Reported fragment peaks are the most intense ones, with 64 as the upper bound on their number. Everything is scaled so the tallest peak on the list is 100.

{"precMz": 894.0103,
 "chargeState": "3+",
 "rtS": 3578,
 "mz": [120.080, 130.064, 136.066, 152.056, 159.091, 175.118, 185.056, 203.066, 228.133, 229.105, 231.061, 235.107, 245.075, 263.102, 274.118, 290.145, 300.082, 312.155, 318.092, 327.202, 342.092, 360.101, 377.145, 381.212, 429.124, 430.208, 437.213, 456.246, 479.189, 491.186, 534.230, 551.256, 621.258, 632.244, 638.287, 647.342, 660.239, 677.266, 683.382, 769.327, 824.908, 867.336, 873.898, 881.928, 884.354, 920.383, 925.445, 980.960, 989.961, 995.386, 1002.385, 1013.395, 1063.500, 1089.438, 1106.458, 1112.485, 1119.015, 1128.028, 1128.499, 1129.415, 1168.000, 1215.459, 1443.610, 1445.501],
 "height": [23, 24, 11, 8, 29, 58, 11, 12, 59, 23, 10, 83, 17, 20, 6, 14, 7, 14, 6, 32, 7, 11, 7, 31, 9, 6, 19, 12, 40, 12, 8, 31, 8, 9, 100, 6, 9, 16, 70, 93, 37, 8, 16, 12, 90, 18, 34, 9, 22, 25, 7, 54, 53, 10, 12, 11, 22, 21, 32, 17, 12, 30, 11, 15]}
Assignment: DFNNWKDWEDDSDEDMSNFDR 99%
PTMs: none
Theoretical neutral mass: 2679.0092 Da
Explained intensity: 57%
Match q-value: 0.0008
Specificity: one end was not made by the enzyme
Marked peaks:
| m/z | ion |
|---|---|
| 175.118 | y1 +R |
| 290.145 | y2 +D |
| 437.213 | y3 +F |
| 551.256 | y4 +N |
| 638.287 | y5 +S |
| 769.327 | y6 +M |
| 884.354 | y7 +D |
| 1013.395 | y8 +E |
| 1215.459 | y10 +SD |
| 1445.501 | y12 +DD |
| 1002.385 | y16 2+ |
| 263.102 | b2 +DF |
| 377.145 | b3 +N |
| 491.186 | b4 +N |
| 677.266 | b5 +W |
| 920.383 | b7 +KD |
| 1106.458 | b8 +W |
| 534.230 | y4-NH3 |
| 621.258 | y5-NH3 |
| 867.336 | y7-NH3 |
| 995.386 | y8-H2O |
| 660.239 | b5-NH3 |
| 1089.438 | b8-NH3 |
| 235.107 | a2 |
| 185.056 | int DS-H2O |
| 203.066 | int DS |
| 231.061 | int DD |
| 245.075 | int ED |
| 300.082 | int DDS-H2O |
| 318.092 | int DDS |
| 342.092 | int EDD-H2O |
| 360.101 | int EDD |
| 430.208 | int WKD |
| 120.080 | imm. F |
| 159.091 | imm. W |

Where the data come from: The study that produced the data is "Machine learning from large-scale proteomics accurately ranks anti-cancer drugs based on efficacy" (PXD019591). Biological source: Homo sapiens. The digestion used trypsin. Recorded on Q Exactive Plus.